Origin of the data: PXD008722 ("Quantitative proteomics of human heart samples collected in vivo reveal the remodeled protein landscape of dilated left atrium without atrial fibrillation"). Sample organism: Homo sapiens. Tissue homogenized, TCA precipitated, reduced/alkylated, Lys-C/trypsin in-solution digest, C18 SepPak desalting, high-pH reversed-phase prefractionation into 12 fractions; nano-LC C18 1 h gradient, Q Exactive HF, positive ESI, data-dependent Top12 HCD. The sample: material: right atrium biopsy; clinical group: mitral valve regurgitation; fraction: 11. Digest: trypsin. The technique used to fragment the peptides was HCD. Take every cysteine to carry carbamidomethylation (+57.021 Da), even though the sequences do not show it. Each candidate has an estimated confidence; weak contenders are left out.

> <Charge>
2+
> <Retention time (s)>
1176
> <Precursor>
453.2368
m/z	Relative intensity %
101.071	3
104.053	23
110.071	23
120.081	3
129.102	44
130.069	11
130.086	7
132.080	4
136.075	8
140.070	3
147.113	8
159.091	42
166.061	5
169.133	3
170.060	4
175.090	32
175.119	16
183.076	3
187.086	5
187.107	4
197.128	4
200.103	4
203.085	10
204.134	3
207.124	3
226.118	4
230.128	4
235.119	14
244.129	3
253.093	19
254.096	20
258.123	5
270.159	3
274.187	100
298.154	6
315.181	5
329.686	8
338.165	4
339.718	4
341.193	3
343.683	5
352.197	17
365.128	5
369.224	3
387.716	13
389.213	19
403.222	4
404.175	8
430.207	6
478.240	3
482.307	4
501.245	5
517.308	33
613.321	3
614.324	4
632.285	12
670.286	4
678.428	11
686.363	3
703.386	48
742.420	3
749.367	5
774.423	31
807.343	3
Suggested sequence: MAWKDVR, probability 99%
Calculated mass: 904.4589 Da | Intensity explained: 59% | From protein: Histidine--tRNA ligase, mitochondrial (HARS2, P49590) | Position in protein: 245-251 | Organism: Homo sapiens | Observed mass: 904.459 Da
Explained peaks:
274.187  y2
703.386  y5
159.091  imm. W
517.308  y4
175.090  a2
774.423  y6
104.053  imm. M
389.213  y3
352.197  y5^2
175.119  y1
387.716  y6^2
632.285  b5
203.085  b2
430.207  internal WKD
343.683  y5-17^2
258.123  internal AW
315.181  internal WK
501.245  internal AWKD
230.128  internal AW-28
686.363  y5-17
244.129  internal KD